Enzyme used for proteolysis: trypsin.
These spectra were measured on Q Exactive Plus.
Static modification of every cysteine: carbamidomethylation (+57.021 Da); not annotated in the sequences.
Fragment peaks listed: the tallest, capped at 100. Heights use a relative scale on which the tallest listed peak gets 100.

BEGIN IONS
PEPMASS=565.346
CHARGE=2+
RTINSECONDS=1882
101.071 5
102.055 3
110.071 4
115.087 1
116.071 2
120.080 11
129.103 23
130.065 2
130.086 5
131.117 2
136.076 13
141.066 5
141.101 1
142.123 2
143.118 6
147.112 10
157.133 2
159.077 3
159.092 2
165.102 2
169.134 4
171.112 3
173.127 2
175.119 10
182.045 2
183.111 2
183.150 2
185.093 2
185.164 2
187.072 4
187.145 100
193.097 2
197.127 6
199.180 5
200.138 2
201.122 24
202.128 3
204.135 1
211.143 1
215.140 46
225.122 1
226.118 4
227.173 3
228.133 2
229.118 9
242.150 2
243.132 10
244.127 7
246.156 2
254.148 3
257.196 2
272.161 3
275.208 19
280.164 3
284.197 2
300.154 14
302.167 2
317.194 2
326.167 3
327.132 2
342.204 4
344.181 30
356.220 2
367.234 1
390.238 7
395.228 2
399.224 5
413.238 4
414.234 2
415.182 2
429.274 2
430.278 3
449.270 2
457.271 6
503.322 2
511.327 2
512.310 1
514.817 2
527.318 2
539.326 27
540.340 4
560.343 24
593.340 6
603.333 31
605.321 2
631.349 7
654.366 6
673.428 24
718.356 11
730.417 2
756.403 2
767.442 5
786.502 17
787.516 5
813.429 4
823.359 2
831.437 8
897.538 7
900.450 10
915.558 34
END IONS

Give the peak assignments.
147.112 y1 +K; 275.208 y2 +K; 390.238 y3 +D; 503.322 y4 +I; 560.343 y5 +G; 673.428 y6 +L; 786.502 y7 +I; 915.558 y8 +E; 514.817 y9++ +L; 215.140 b2 +TL; 344.181 b3 +E; 457.271 b4 +I; 129.103 y1-H2O; 130.086 y1-NH3; 257.196 y2-H2O; 272.161 y5-NH3++; 897.538 y8-H2O; 449.270 y8-H2O++; 197.127 b2-H2O; 326.167 b3-H2O; 187.145 a2; 429.274 a4; 143.118 LG-CO internal; 171.112 LG internal; 284.197 ILG internal; 356.220 LEI internal; 399.224 LGID internal; 413.238 EILG internal; 414.234 GIDK internal; 102.055 Imm-E

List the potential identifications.
  TLEILGIDKK, probability 0.99
Likely co-fragmented peptide: DLSGYYLAAR (2+), giving 175.119 y1; 229.118 b2; 246.156 y2; 317.194 y3; 430.278 y4; 593.340 y5; 756.403 y6; 813.429 y7